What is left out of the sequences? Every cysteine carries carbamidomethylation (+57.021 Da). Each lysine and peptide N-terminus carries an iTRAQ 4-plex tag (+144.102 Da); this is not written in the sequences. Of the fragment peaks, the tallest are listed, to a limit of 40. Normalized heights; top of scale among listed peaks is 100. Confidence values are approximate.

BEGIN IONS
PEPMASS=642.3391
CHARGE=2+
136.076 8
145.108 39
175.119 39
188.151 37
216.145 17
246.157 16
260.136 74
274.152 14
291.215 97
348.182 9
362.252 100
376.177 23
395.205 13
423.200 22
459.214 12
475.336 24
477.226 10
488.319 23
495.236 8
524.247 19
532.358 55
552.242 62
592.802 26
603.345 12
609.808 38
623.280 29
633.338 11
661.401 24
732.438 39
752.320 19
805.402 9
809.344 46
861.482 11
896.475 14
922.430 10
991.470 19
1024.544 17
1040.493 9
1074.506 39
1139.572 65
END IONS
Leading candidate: DYEAEGIAK (near certain, 99%)
Molecular formula: C51[13C]6H90N12[15N]2O19; Monoisotopic mass: 1282.6649 Da; Mass error: -0.9 ppm; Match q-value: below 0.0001; Protein match: Methylcrotonoyl-CoA carboxylase beta chain, mitochondrial (Mccc2, Q3ULD5); Taxon: Mus musculus
Peak annotations:
362.252 y2
291.215 y1
260.136 b1
552.242 b3
532.358 y4
809.344 b6
145.108 tag ion
732.438 y6
623.280 b4
475.336 y3
661.401 y5
423.200 b2
752.320 b5
524.247 a3
1024.544 y8
395.205 a2
861.482 y7
633.338 prec-H2O++
922.430 b7
136.076 Imm-Y

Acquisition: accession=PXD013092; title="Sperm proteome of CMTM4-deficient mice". The sample analysed here came from Mus musculus. Sample conditions: material: sperm; itraq mix: Cmtm4 knockout and wild type. The digest was prepared with trypsin. The instrument was Q Exactive.